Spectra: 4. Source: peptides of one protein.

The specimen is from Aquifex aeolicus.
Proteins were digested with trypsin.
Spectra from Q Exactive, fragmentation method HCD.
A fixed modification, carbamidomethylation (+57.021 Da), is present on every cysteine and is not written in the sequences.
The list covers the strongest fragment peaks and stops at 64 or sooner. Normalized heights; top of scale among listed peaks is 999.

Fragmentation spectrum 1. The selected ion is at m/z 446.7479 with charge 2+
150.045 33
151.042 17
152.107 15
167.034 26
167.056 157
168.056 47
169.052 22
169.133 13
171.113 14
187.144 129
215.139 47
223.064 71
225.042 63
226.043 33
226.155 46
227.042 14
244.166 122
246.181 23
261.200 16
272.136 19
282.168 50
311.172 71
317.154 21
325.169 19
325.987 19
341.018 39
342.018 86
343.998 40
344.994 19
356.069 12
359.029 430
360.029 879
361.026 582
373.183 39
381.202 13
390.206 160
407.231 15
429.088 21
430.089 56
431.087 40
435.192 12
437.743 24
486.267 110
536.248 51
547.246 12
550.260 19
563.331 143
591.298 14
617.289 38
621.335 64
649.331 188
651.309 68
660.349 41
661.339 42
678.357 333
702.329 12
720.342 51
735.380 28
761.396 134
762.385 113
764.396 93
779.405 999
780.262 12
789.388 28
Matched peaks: {"244.17": "y2", "407.23": "y3", "563.33": "y4", "282.17": "y4²⁺", "678.36": "y5", "779.41": "y6", "390.21": "y6²⁺", "215.14": "b2", "486.27": "b4", "649.33": "b5", "325.17": "b5²⁺", "226.16": "y2-H2O", "660.35": "y5-H2O", "761.40": "y6-H2O", "762.39": "y6-NH3", "381.20": "y6-H2O²⁺", "187.14": "a2", "621.34": "a5", "437.74": "parent-H2O²⁺", "272.14": "internal-DR", "373.18": "internal-TDR", "536.25": "internal-TDRY"}
Likeliest peptide: ITDRYPK (99%)

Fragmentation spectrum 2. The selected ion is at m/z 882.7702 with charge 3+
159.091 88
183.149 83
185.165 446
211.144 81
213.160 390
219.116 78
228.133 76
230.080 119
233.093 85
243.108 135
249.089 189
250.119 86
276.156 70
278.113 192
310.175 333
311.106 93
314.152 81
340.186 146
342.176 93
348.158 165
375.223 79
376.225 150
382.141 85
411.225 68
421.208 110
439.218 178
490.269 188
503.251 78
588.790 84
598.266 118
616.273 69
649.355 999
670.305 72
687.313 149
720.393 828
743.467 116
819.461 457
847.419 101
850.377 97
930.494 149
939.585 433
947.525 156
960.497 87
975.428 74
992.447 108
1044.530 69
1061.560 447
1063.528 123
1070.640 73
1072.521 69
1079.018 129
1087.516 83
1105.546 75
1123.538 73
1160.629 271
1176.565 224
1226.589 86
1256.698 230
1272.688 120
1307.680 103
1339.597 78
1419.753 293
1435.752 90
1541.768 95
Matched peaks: {"310.18": "y2", "439.22": "y3", "649.36": "y5", "720.39": "y6", "819.46": "y7", "947.53": "y8", "1061.56": "y9", "1160.63": "y10", "1307.68": "y11", "1541.77": "y13", "1079.02": "y19²⁺", "213.16": "b2", "376.23": "b3", "490.27": "b4", "992.45": "b9", "1105.55": "b10", "1176.57": "b11", "421.21": "y3-H2O", "930.49": "y8-NH3", "1044.53": "y9-NH3", "975.43": "b9-NH3", "1087.52": "b10-H2O", "185.17": "a2", "183.15": "internal-PI-CO", "211.14": "internal-PI", "228.13": "internal-QV", "243.11": "internal-NQ", "250.12": "internal-YN-CO", "278.11": "internal-YN", "311.11": "internal-YM(ox)", "340.19": "internal-PIE", "342.18": "internal-VNQ", "382.14": "internal-AYM(ox)", "411.23": "internal-APIE", "503.25": "internal-PIEY", "616.27": "internal-PGTCSI"}
Likeliest peptide: VIYNPGTCSIAYM(ox)VNQVAPIEYK (99%)

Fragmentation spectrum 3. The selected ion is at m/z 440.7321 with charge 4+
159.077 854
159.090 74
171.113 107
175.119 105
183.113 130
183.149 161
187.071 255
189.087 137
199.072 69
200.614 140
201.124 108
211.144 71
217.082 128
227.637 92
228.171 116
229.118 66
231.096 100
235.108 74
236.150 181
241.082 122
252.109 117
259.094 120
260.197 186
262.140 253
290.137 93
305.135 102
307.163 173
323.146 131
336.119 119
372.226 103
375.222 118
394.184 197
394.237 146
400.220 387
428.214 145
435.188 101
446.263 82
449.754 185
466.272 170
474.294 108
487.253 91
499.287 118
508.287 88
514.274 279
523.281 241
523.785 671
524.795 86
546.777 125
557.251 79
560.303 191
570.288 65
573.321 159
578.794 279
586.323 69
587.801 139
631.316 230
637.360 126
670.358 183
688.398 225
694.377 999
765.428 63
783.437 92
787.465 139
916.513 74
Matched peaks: {"262.14": "y2", "375.22": "y3", "446.26": "y4", "560.30": "y5", "688.40": "y6", "787.47": "y7", "394.24": "y7²⁺", "916.51": "y8", "523.28": "y9²⁺", "587.80": "y10²⁺", "631.32": "y11²⁺", "228.17": "b2", "400.22": "b4", "200.61": "b4²⁺", "499.29": "b5", "586.32": "b6", "449.75": "y8-H2O²⁺", "514.27": "y9-H2O²⁺", "578.79": "y10-H2O²⁺", "211.14": "b2-NH3", "372.23": "a4"}
Likeliest peptide: VKGDVSEEEVKNALDK (99%)

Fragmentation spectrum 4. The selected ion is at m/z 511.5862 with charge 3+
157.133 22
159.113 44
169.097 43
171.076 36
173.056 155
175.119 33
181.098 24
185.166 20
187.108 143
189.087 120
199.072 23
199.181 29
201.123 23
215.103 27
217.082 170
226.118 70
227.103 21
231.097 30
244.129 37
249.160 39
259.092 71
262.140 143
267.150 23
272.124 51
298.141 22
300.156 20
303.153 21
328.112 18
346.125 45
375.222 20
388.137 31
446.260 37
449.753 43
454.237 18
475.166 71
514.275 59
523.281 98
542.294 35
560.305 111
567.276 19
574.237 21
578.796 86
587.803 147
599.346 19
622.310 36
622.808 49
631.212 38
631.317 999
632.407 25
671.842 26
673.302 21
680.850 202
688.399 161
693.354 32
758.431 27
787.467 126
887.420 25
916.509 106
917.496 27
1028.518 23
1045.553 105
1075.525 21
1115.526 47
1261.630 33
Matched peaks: {"262.14": "y2", "375.22": "y3", "446.26": "y4", "560.31": "y5", "688.40": "y6", "787.47": "y7", "916.51": "y8", "1045.55": "y9", "523.28": "y9²⁺", "587.80": "y10²⁺", "1261.63": "y11", "631.32": "y11²⁺", "680.85": "y12²⁺", "454.24": "y12³⁺", "173.06": "b2", "272.12": "b3", "542.29": "y5-H2O", "449.75": "y8-H2O²⁺", "1028.52": "y9-NH3", "514.28": "y9-H2O²⁺", "578.80": "y10-H2O²⁺", "622.31": "y11-H2O²⁺", "622.81": "y11-NH3²⁺", "671.84": "y12-H2O²⁺", "244.13": "a3", "159.11": "internal-VS-CO", "169.10": "internal-VS-H2O", "187.11": "internal-VS", "189.09": "internal-SE-CO", "199.07": "internal-SE-H2O", "215.10": "internal-DV", "217.08": "internal-SE", "231.10": "internal-EE-CO", "259.09": "internal-EE", "300.16": "internal-ALD", "328.11": "internal-SEE-H2O", "346.13": "internal-SEE", "388.14": "internal-EEE", "475.17": "internal-SEEE"}
Likeliest peptide: GDVSEEEVKNALDK (99%)

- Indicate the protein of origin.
  OsmC family peroxiredoxin (aq_1515, O67481).

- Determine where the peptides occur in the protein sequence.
  ITDRYPK (79-85), VKGDVSEEEVKNALDK (96-111), GDVSEEEVKNALDK (98-111), VIYNPGTCSIAYMVNQVAPIEYK (112-134).

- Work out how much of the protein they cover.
  A total of 46 of 138 residues (33%).